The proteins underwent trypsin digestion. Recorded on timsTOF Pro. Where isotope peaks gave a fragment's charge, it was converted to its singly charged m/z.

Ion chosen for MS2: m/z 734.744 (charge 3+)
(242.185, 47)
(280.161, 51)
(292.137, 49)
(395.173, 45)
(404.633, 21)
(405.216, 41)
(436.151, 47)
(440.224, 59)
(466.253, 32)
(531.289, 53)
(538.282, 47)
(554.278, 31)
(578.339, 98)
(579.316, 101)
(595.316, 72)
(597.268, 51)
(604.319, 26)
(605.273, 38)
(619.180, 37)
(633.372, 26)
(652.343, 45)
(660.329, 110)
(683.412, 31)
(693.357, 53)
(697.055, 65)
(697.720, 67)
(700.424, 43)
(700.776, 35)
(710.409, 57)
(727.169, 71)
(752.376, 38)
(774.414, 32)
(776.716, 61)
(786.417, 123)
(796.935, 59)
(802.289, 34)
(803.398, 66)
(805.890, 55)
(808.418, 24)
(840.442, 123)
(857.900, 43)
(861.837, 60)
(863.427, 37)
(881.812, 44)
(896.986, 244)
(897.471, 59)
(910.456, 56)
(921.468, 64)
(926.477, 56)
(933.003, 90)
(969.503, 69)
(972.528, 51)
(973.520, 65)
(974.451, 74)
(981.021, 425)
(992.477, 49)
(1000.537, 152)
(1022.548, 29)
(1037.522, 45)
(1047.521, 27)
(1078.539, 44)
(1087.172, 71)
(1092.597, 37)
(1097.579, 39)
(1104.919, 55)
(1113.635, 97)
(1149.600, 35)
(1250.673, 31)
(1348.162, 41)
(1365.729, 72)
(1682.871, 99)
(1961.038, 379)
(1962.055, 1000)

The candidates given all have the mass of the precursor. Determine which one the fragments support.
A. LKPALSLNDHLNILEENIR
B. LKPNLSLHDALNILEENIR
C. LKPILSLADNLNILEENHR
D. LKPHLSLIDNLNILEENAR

LKPALSLNDHLNILEENIR, choice A. Matched ions (b and y): 12 for A, 7 for B, 4 for C and 3 for D.

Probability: 99%
Matched peaks:
981.021 y17²⁺
1961.038 y17
896.986 y15²⁺
1000.537 y8
840.442 y14²⁺
660.329 y5
1113.635 y9
1365.729 y11
697.055 y18³⁺
796.935 y13²⁺
531.289 y4
972.528 y17-NH3²⁺
242.185 b2
1250.673 y10